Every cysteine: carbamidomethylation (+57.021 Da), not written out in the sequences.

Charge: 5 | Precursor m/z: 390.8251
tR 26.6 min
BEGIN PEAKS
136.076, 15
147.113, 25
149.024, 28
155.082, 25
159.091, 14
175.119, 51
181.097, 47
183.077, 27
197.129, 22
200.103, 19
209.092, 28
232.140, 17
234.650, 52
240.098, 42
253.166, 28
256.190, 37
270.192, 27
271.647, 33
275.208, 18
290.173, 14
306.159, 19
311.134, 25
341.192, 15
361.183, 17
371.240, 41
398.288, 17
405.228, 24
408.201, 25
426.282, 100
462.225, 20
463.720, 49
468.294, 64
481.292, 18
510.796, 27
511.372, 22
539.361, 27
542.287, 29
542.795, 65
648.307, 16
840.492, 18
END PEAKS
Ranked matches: {"IRVGLQAQPM[Oxidation]HSELVKK": "90%"}
Chemical formula: C85H148N26O24S; Precursor error: +0.5 ppm; Share of listed intensity explained: 31%; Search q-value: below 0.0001; Neutral mass: 1949.089 Da; Order taken from the database: I1-R2, V3-G4, Q6-Q8, P9-M10, H11-V15
What each peak is: 147.113 -> y1+ | 253.166 -> b2-NH3+ | 270.192 -> b2+ | 275.208 -> y2+ | 398.288 -> a4+ | 426.282 -> b4+ | 510.796 -> y9-CH4SO++ | 511.372 -> a5+ | 539.361 -> b5+ | 542.795 -> y9++ | 840.492 -> y7+

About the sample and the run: The study's record names Homo sapiens and Mus musculus. Sample conditions: strain: hiPSC-derived induced neurons; material: induced neurons; time: 3 weeks; extract: postsynaptic density fraction. Protease for the digest: trypsin. Run on Q Exactive, fragmented with HCD.